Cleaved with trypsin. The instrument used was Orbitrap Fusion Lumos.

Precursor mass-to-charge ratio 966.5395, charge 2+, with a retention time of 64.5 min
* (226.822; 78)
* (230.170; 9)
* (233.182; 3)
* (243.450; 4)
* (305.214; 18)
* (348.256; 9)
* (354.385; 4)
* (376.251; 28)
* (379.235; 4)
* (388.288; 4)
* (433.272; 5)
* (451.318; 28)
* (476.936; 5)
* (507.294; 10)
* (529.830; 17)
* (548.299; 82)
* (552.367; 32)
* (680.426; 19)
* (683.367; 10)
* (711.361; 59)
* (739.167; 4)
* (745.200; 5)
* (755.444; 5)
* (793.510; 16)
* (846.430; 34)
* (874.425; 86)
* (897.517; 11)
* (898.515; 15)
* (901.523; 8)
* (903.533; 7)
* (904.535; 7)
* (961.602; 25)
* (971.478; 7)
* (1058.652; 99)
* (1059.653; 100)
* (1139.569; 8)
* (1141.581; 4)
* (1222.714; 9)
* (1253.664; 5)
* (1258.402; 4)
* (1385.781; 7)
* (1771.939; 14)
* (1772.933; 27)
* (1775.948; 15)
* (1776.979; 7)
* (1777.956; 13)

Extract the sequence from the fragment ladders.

Precursor m/z 966.5395, charge 2+, neutral mass 1931.064 Da.

The y series is read from the C-terminus and starts from water plus a proton (19.018):
y1 451.318: +432.300 = K(+304.21)
y2 552.367: +101.049 = T
y3 680.426: +128.059 = Q
y4 793.510: +113.084 = L/I
y6 961.602: +168.092 = a gap, perhaps A + P
y7 1058.652: +97.050 = P
Between the last y ion and the whole peptide (MH+): 873.42 = a stretch that the mass alone does not identify

Reading from the N-terminal end, the b series starts at a proton (1.007):
b1 376.251: +375.244 = A with the terminal +304.21
b2 433.272: +57.021 = G
b3 548.299: +115.027 = D
b4 711.361: +163.062 = Y
b5 874.425: +163.064 = Y
b6 971.478: +97.053 = P
b8 1139.569: +168.091 = a gap, perhaps A + P

The steps fix (tmtpro)-AGDYYP(168.091 Da)LQTK(tmtpro), where a mass stands for residues that they leave open. Any L could be I.

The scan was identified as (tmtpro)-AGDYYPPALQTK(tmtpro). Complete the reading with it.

168.091: PA, 168.090 by calculation
The whole peptide comes to 1931.065 Da, against 1931.064 measured.

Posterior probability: 99%
Annotated peaks:
tag ion: 305.214
a1: 348.256
b1: 376.251
int(PPAL): 379.235
b2: 433.272
y1: 451.318
int(PPALQ): 507.294
y7^2+: 529.830
b3: 548.299
y2: 552.367
y3: 680.426
a4: 683.367
b4: 711.361
y4: 793.510
a5: 846.430
b5: 874.425
y6: 961.602
b6: 971.478
y7: 1058.652
y7 13C: 1059.653
b8: 1139.569